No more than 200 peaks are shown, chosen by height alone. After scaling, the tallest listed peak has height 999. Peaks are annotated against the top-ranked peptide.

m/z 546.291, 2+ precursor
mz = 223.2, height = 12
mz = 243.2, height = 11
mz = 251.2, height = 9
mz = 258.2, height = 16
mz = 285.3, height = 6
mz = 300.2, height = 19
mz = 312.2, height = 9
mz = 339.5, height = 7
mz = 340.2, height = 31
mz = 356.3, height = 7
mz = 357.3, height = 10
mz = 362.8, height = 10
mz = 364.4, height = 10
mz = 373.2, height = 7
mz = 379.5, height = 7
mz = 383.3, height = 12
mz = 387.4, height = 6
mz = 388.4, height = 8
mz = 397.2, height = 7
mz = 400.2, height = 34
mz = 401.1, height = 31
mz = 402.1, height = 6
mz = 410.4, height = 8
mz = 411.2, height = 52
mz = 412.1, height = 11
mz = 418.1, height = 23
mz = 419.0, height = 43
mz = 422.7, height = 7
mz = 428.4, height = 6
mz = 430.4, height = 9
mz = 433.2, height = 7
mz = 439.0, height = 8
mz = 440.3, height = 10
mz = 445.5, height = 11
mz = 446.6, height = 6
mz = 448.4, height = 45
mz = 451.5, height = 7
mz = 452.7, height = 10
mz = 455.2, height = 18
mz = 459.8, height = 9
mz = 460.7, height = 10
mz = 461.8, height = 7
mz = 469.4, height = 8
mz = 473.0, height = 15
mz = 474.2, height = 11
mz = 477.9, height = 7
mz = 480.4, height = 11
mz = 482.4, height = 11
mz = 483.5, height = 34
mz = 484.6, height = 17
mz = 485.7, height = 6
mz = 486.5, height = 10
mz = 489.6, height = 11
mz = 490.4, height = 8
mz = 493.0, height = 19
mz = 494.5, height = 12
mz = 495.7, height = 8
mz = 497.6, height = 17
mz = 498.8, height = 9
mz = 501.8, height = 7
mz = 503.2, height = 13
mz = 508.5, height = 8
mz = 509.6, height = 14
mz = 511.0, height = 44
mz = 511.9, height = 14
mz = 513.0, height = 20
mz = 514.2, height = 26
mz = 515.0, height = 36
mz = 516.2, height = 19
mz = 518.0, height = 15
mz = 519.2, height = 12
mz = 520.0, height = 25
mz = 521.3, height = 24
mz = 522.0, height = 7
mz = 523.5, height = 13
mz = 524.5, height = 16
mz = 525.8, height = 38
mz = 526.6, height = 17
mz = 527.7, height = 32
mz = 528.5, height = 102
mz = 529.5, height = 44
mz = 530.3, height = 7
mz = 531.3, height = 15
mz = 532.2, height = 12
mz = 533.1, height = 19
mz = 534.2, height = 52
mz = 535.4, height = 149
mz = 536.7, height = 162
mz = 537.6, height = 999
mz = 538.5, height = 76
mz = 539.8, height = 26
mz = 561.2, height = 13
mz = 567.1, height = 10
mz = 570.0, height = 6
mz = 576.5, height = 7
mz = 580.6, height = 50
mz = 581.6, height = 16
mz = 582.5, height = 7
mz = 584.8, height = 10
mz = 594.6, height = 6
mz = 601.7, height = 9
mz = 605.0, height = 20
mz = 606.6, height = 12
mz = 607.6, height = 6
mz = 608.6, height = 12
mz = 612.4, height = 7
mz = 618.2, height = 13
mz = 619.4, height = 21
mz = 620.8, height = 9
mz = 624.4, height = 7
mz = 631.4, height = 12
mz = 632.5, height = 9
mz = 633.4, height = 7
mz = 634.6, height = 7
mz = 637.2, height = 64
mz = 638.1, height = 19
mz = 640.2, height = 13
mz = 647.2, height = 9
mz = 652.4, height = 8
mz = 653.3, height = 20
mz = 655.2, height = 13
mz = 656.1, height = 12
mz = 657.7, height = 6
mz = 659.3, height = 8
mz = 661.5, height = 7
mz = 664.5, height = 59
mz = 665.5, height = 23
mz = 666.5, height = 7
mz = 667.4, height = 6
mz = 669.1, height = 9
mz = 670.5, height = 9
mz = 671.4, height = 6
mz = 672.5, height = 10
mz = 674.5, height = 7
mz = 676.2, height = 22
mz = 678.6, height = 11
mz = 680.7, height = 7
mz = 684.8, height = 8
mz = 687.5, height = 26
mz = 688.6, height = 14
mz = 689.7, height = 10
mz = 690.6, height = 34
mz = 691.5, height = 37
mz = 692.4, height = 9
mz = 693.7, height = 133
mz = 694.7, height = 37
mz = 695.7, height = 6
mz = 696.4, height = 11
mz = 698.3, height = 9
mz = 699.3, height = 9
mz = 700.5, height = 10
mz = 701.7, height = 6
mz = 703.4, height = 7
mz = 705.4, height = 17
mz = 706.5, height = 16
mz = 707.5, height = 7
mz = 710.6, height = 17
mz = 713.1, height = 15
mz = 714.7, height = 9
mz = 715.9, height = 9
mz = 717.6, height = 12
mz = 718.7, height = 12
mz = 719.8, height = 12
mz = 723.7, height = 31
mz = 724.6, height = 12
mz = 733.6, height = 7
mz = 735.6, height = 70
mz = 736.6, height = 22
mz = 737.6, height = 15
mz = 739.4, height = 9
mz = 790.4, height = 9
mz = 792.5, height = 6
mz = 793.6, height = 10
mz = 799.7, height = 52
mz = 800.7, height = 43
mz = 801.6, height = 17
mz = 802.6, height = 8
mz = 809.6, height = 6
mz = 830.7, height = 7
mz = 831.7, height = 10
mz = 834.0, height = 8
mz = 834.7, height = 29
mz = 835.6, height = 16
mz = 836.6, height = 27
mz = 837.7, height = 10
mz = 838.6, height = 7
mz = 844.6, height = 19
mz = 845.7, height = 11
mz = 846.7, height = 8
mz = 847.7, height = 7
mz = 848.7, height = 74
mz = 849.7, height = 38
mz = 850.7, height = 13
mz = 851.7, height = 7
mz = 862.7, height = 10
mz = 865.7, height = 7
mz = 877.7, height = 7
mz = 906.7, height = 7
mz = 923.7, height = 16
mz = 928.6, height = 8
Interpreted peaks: y4 535.4 | y5 +E 664.5 | y6 +A 735.6 | y7 +V 834.7 | b3-NH3 340.2 | b6-NH3 687.5 | prec-H2O^2+ 537.6 | y5 M+1 665.5 | b6-NH3 M+1 688.6 | y6 M+1 736.6 | y7 M+1 835.6
Likeliest peptide: QEVAEFIQK
How sure: 95%
Alternatives: n/a
PTMs: none
Elemental formula: C49H78N12O16
Theoretical neutral mass: 1090.5659 Da
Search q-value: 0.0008
From protein: Aminotransferase class I/classII large domain-containing protein (SELMODRAFT_145611, D8RBH6)
Protein's organism: Selaginella moellendorffii
Observed mass: 1090.567 Da
Residues the ladder does not order: Q1-E2, F6-K9

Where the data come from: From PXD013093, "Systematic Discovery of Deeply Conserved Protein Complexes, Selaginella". Derived from Selaginella moellendorffii. Digestion of the proteins employed trypsin. The experiment used Orbitrap Fusion Lumos as its mass spectrometer. Expect fragment mass errors of up to 0.5 m/z.